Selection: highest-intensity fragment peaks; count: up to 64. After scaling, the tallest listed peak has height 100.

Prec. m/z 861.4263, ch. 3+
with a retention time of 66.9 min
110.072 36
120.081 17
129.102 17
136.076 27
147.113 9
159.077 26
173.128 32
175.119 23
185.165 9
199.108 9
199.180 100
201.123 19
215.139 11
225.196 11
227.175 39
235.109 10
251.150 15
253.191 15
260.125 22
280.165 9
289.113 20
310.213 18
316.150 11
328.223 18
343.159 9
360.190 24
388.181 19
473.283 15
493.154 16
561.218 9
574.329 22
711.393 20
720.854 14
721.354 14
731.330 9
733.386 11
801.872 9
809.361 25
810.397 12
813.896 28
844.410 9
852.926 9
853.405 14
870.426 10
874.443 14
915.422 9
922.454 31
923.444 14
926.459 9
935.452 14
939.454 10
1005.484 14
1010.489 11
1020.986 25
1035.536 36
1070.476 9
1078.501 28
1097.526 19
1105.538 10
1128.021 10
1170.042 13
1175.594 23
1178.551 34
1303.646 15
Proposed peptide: IITVDGDEIGEHQGLMYHTLGQR (99%)
PTMs: none
Theoretical neutral mass: 2581.2595 Da
Explained intensity: 55%
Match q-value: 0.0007
Assigned peaks:
ion	m/z
imm H	110.072
imm Y	136.076
int(TV-CO)	173.128
y1	175.119
a2	199.180
int(TV)	201.123
int(IT)	215.139
b2	227.175
b3-H2O	310.213
int(TVD)	316.150
b3	328.223
y4	473.283
y5	574.329
y6	711.393
y12++	720.854
y12++ isotope	721.354
y14++	813.896
y15++	870.426
y7	874.443
y16-NH3++	926.459
y8	1005.484
y18++	1020.986
y19++	1078.501
y20++	1128.021
y21-NH3++	1170.042
y10	1175.594
y21++	1178.551
y11	1303.646

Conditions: The digestion used trypsin. Acquired on Q Exactive HF with HCD.